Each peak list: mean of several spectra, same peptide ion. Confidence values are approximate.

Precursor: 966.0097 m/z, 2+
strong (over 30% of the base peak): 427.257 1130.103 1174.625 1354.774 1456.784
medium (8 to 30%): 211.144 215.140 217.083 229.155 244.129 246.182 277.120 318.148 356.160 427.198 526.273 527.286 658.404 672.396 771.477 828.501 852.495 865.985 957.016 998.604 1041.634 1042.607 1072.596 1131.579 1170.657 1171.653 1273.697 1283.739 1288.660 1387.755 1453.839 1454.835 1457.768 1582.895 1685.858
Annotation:
y2-NH3	229.16
y2	246.18
y6	672.40
y7	828.50
y15++	865.99
parent-H2O++	957.02
y9	1042.61
y10	1171.65
y13	1454.84
b13	1457.77
b15	1685.86
Suggested sequence: EAFEVALEN[Deamidated]VRPTVEVK, confident, 99%
Modifications: deamidation on N9 | Elemental formula: C86H139N21O29 | Matched intensity: 20% | Backbone bonds with an ion: 8 of 16 | Protein: Small ribosomal subunit protein uS7 (rpsG, P02359) | Taxon: Escherichia coli | Residues the ladder does not order: E1-A2, F3-E4, V5-L7, N9-V10, P12-T13, V14-E15, V16-K17

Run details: The specimen is from Escherichia coli. MS/MS fragmentation: HCD.